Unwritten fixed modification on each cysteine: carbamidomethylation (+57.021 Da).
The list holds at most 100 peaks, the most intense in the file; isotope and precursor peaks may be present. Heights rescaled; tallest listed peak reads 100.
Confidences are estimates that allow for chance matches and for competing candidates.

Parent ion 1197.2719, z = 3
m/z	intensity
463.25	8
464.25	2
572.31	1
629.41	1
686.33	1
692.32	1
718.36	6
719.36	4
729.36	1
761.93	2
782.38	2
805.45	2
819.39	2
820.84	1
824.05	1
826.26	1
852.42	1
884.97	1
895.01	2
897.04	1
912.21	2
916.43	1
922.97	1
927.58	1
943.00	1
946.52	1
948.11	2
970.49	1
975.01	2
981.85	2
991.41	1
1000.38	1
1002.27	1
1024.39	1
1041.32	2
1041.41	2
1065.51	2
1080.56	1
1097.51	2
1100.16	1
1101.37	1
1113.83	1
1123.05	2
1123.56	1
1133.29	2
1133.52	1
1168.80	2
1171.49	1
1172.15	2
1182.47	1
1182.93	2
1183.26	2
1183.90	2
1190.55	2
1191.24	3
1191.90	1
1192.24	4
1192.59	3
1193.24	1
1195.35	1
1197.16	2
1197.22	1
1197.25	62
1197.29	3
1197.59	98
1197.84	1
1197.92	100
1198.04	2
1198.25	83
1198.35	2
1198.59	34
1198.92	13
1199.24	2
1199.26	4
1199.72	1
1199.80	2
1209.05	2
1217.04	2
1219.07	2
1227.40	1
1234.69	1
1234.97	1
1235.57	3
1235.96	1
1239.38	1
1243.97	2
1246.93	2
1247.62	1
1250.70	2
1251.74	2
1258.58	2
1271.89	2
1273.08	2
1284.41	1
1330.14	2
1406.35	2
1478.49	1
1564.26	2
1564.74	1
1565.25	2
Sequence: unidentified
Neutral mass: 3588.794 Da

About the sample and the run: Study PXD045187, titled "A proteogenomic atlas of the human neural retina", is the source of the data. In terms of species, the sample is from Homo sapiens. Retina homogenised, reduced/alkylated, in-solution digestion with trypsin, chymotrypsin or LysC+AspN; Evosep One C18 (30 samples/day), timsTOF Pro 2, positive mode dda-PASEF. The sample: material: neural retina; clinical group: healthy (no visual impairment). The digest was prepared with chymotrypsin. Spectra were acquired on timsTOF Pro 2. Fragments were measured at unit resolution, so match them within 0.5 m/z.